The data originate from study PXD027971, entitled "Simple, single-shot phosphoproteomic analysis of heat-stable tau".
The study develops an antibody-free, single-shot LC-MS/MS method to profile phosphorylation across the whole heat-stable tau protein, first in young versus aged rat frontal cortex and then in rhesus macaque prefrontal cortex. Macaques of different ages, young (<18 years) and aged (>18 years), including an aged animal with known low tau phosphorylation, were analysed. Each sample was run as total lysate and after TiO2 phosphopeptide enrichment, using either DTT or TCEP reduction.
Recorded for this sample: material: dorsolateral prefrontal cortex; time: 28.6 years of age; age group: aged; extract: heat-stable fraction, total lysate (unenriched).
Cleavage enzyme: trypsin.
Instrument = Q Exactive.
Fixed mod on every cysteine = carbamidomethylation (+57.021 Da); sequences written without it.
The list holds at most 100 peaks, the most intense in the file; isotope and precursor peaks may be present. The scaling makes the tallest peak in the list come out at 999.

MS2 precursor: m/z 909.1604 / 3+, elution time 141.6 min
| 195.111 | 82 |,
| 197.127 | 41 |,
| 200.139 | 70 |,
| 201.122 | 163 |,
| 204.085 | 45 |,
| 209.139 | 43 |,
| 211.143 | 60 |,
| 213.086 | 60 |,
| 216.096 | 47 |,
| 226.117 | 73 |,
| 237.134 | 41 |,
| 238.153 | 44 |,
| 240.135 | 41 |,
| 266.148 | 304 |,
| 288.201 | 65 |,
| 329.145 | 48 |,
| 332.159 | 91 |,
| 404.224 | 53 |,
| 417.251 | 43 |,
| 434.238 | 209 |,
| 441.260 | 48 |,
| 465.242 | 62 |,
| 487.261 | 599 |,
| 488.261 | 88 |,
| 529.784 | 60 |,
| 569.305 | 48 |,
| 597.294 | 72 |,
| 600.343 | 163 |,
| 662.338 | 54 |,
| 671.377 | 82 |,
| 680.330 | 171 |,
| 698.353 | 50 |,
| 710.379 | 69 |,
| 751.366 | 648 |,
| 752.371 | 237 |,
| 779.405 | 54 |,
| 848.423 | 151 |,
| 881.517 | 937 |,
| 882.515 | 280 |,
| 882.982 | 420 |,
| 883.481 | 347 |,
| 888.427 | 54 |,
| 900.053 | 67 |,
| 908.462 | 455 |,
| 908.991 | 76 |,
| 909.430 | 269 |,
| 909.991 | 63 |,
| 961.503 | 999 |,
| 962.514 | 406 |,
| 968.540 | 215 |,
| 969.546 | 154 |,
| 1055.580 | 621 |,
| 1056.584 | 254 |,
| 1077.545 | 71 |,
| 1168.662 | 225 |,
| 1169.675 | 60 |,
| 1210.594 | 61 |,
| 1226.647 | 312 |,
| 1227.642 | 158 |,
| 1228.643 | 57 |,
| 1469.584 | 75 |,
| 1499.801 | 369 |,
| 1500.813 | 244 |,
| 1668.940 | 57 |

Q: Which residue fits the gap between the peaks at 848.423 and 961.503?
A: Observed 113.080, residue mass 113.084, matched to leucine or isoleucine (L/I).

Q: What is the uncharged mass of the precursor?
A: Evaluating 3 × (m/z − 1.00728) gives 2724.459 Da.

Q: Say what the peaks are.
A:
* 195.111 = int. PP
* 201.122 = int. LS
* 209.139 = a2
* 211.143 = int. PL
* 216.096 = int. SQ
* 237.134 = b2
* 240.135 = int. APA
* 266.148 = int. PPA
* 332.159 = b6-NH3++
* 434.238 = int. PPAPA
* 441.260 = y8++
* 465.242 = b4
* 487.261 = y4
* 488.261 = y4 13C
* 529.784 = b10++
* 569.305 = b11-H2O++
* 600.343 = y5
* 671.377 = y6
* 680.330 = b6
* 751.366 = b7
* 752.371 = b7 13C
* 779.405 = b15++
* 848.423 = b8
* 881.517 = y8
* 882.515 = y8 13C
* 882.982 = y17++
* 883.481 = y17++ 13C
* 961.503 = b9
* 962.514 = b9 13C
* 968.540 = y9
* 969.546 = y9 13C
* 1055.580 = y10
* 1056.584 = y10 13C
* 1168.662 = y11
* 1169.675 = y11 13C
* 1226.647 = b12
* 1227.642 = b12 13C
* 1228.643 = b12 13C2
* 1499.801 = y14
* 1500.813 = y14 13C

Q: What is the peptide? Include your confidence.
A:
* HVEVSQAPLPPAPAYLSSPLALPSQR [very strong, 99%]

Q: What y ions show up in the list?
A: y4, y5, y6, y8, y9, y10, y11, y14 and y17.

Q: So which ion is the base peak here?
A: The annotation at m/z 961.503 is b9, which stands for the first 9 residues (HVEVSQAPL), charge 1+.

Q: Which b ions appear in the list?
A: b2, b4, b6, b7, b8, b9, b10, b12 and b15.